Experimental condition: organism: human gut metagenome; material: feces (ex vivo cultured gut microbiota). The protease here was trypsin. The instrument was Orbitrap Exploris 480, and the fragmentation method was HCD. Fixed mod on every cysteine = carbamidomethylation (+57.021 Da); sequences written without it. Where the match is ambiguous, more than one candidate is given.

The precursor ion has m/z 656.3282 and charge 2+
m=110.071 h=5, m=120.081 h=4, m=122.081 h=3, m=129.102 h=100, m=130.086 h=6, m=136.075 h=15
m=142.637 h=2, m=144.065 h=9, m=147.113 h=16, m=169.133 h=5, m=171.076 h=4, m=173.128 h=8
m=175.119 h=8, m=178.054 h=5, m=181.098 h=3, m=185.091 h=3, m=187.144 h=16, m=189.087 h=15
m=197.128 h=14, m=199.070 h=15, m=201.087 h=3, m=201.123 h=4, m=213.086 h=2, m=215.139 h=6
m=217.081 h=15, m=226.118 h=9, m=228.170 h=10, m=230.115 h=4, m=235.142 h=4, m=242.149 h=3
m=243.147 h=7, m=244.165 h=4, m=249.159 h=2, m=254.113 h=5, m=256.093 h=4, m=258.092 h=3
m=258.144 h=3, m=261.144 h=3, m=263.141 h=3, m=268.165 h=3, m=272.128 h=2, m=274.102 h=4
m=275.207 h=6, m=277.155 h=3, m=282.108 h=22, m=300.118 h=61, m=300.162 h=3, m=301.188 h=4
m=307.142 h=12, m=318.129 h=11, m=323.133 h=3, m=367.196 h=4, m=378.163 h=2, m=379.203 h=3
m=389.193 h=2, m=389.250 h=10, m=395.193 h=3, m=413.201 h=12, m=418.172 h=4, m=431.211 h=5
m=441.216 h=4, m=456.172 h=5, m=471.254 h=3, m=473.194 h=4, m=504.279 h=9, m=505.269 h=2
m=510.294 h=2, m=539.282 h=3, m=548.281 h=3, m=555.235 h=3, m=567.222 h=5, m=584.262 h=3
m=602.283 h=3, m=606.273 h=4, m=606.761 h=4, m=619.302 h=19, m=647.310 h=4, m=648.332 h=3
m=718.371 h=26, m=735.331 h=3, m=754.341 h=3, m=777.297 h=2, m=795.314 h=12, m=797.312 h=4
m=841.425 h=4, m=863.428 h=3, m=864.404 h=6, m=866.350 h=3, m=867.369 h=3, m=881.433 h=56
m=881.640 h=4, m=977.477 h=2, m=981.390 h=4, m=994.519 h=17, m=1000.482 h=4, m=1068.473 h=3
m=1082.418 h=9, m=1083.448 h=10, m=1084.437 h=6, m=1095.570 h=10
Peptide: DTTLYVDDNKK
Confidence: 0.99
Chemical formula: C56H90N14O22
Monoisotopic mass: 1310.6354 Da
Explained intensity: 61%
Bonds covered: 9 of 10
Measured neutral mass: 1310.642 Da
Order not fixed by the main ion series: D1-T2
Identified fragments: {"129.102": "y1-H2O", "130.086": "y1-NH3", "136.075": "imm Y", "147.113": "y1", "187.144": "TL-CO internal", "189.087": "a2", "197.128": "TL-H2O internal", "199.070": "b2-H2O", "215.139": "TL internal", "217.081": "b2", "243.147": "NK internal", "249.159": "LY-CO internal", "275.207": "y2", "277.155": "LY internal", "300.118": "b3-H2O", "318.129": "b3", "378.163": "YVD internal", "389.250": "y3", "413.201": "b4-H2O", "431.211": "b4", "441.216": "y7 2+", "504.279": "y4", "539.282": "y9-H2O 2+", "548.281": "y9 2+", "602.283": "y5-NH3", "619.302": "y5", "718.371": "y6", "863.428": "y7-H2O", "864.404": "y7-NH3", "881.433": "y7", "994.519": "y8", "1095.570": "y9"}